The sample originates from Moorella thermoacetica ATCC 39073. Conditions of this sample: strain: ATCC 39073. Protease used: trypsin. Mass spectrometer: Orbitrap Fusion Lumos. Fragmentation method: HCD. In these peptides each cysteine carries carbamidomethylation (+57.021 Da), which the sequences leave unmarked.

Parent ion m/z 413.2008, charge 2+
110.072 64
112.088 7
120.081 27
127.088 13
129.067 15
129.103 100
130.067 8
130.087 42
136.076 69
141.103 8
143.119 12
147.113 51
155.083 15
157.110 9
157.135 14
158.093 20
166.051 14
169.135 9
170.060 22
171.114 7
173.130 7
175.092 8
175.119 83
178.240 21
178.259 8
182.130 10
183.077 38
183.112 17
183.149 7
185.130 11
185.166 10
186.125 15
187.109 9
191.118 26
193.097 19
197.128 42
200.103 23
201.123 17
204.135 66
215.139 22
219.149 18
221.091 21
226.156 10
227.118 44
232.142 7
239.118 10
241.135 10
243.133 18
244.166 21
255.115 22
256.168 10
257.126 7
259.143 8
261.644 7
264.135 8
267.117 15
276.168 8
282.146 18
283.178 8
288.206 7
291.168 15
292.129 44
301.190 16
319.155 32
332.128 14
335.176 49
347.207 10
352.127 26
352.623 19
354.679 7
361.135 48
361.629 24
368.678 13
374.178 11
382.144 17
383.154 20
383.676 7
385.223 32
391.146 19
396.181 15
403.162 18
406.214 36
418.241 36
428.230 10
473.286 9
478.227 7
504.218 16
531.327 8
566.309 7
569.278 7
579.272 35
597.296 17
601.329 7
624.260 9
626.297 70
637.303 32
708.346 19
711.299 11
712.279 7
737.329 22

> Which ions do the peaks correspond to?
147.113  y1
204.135  y2
335.176  y3
406.214  y4
569.278  y5
626.297  y6
200.103  b2
257.126  b3
129.103  y1-H2O
130.087  y1-NH3
186.125  y2-H2O
187.109  y2-NH3
737.329  y7-NH3
183.077  b2-NH3
239.118  b3-H2O
403.162  b4-NH3
292.129  internal-GYA
136.076  immonium Y

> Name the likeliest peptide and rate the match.
AQGYAMGK, probability 0.99